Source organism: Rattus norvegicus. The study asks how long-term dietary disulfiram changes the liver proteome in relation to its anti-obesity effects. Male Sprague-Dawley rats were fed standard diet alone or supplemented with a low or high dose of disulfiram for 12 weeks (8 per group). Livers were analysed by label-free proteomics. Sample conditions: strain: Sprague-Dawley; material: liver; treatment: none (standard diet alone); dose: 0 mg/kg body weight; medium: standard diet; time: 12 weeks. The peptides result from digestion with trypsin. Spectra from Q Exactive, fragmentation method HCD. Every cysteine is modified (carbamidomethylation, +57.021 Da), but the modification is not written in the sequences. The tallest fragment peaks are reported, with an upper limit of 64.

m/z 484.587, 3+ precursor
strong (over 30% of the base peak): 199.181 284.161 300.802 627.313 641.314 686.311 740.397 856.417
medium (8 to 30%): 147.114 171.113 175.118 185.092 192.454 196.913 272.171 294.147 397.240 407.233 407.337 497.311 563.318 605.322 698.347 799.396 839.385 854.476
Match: SPVLEDIAGYLM(ox)K, high
Modifications: oxidation on M12
Chemical formula: C65H106N14O21S
Intensity explained: 33%
Bond coverage: 9 of 12
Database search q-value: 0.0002
Measured neutral mass: 1450.739 Da
Residues whose order the peaks leave open: S1-P2, E5-D6, G9-Y10
Peak assignments: 147.114: y1; 294.147: y2; 407.233: y3; 627.313: y5; 698.347: y6; 185.092: b2; 284.161: b3; 397.240: b4; 641.314: b6; 563.318: y5-CH4SO